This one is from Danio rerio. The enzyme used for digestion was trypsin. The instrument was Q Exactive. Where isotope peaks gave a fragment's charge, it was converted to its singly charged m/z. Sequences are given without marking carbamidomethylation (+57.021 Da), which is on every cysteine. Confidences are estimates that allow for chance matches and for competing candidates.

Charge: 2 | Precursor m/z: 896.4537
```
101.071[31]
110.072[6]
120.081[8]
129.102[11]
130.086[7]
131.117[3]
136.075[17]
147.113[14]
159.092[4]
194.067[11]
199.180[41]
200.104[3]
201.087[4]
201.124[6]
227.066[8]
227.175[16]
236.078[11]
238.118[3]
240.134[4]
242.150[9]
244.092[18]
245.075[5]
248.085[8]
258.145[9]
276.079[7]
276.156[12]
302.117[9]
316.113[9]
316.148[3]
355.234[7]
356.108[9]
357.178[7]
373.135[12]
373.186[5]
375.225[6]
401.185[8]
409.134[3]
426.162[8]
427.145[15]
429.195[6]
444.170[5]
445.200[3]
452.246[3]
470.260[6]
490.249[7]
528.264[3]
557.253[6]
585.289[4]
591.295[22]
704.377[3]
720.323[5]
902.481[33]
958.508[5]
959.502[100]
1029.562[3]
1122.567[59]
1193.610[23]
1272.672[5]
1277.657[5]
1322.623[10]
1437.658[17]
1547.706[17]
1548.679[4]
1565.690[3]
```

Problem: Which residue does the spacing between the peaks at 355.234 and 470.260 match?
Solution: The gap comes to 115.026. The residue that fits is aspartate (D), residue mass 115.027.

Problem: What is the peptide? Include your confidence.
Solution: LLQDEAYGPTLTDVEK
Estimated confidence: 99%

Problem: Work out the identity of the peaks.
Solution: y1 = 147.11, y2 = 276.16, y3 = 375.23, y4 = 490.25, y5 = 591.30, y6 = 704.38, y8 = 902.48, y9 = 959.50, y10 = 1122.57, y11 = 1193.61, y12 = 1322.62, y13 = 1437.66, b2 = 227.18, b3 = 355.23, b4 = 470.26, y1-H2O = 129.10, y1-NH3 = 130.09, y2-H2O = 258.15, y14-H2O = 1547.71, y14-NH3 = 1548.68, b4-H2O = 452.25, a2 = 199.18, internal-EA = 201.09, internal-DE-H2O = 227.07, internal-LQ = 242.15, internal-QD = 244.09, internal-DE = 245.08, internal-DEA = 316.11, internal-TDV = 316.15, internal-LQD = 357.18, internal-QDE = 373.14, internal-QDEA = 444.17, internal-PTLTD = 528.26, imm Q = 101.07, imm Y = 136.08

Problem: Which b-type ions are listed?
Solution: b2, b3 and b4.

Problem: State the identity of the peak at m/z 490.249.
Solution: Peak m/z 490.249 -> y4: the last 4 residues (DVEK), charge 1+.